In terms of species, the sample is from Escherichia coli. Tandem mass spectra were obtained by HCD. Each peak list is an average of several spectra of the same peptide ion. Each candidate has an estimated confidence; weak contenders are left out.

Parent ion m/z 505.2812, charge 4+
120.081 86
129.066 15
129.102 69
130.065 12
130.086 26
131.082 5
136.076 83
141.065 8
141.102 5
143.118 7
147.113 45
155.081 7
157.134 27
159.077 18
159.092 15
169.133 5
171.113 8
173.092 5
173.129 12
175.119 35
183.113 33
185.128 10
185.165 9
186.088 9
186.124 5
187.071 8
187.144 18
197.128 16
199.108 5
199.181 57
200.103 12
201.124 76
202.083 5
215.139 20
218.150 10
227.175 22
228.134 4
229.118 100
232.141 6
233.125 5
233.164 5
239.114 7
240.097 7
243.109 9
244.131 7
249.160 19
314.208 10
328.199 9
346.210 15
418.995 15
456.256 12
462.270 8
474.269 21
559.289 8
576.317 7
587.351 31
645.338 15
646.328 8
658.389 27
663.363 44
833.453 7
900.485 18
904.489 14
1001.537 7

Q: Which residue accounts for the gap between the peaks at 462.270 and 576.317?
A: Observed difference: 114.047. Matching residue: asparagine (N). Residue mass: 114.043.

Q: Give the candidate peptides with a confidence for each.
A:
1) KGYINSLGALTGGQALQQAK 99%

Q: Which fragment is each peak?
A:
int(GA) 129.066
y1-H2O 129.102
y1-NH3 130.086
int(TG-CO) 131.082
imm Y 136.076
int(TG-H2O) 141.065
int(LG-CO) 143.118
y1 147.113
int(AL-CO) 157.134
int(TG) 159.077
int(LG) 171.113
int(AL) 185.128
int(GQ) 186.088
b2 186.124
int(LT-CO) 187.144
int(LT-H2O) 197.128
int(QA) 200.103
y2-NH3 201.124
int(NS) 202.083
int(LT) 215.139
y2 218.150
int(IN) 228.134
int(GGQ) 243.109
y3-H2O 328.199
y3 346.210
y4-H2O 456.256
b4 462.270
y4 474.269
b5-NH3 559.289
b5 576.317
y5 587.351
b6-H2O 645.338
y6 658.389
b8 833.453
y9 900.485
b9 904.489
y10 1001.537

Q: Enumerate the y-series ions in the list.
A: y1, y2, y3, y4, y5, y6, y9 and y10.

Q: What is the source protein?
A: Isocitrate lyase (aceA, P0A9G6), residues 63 to 82.